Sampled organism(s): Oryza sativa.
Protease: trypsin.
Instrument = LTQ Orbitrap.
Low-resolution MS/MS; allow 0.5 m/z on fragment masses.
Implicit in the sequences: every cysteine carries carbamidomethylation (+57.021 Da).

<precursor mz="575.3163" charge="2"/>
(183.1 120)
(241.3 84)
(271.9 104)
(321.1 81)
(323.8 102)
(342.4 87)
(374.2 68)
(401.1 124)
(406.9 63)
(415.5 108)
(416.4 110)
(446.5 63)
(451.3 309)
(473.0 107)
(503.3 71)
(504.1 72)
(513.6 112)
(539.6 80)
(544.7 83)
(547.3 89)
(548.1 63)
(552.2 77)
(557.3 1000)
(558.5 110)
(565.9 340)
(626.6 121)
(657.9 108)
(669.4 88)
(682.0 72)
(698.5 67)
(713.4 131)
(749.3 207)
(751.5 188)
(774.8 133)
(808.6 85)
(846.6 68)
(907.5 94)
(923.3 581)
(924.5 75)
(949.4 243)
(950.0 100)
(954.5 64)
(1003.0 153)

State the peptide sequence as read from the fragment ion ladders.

Neutral precursor mass: 1148.618 Da, from m/z 575.3163 at charge 2+.

y ions read from the C-terminal end; the starting point is water plus a proton (19.018):
y? 401.1: +382.1 = an open gap
y? 557.3: +156.2 = perhaps R, or G + V (order unknown)
y? 751.5: +194.2 = perhaps G + H, or P + P (order unknown)
y? 808.6: +57.1 = G
y? 923.3: +114.7 = D
From the last y ion to the intact peptide (MH+): 226.3 = perhaps E + P, or L/I + L/I (order unknown)

The b series is read from the N-terminus and starts from a proton (1.007):
b? 749.3: +748.3 = an open gap
b? 846.6: +97.3 = P
Subtracting water and the last b ion from MH+: 285.0 = perhaps E + R, or V + W (order unknown)

The steps fix <gap 226.3>DG<gap 194.2><gap 156.2>P<gap 285.0>, where a mass stands for residues that they leave open.

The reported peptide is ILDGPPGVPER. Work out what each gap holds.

226.3 Da is IL, whose residues add up to 226.168.
194.2 Da is PP, whose residues add up to 194.106.
156.2 Da is GV, whose residues add up to 156.090.
285.0 Da is ER, whose residues add up to 285.144.
The whole peptide comes to 1148.619 Da, against 1148.618 measured.

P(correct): 0.99
Fragment matches: 557.3 (y5+); 923.3 (y9+); 565.9 (p-H2O++); 749.3 (b8+); 751.5 (y7+); 401.1 (y3+); 558.5 (y5+ M+1); 808.6 (y8+); 846.6 (b9+)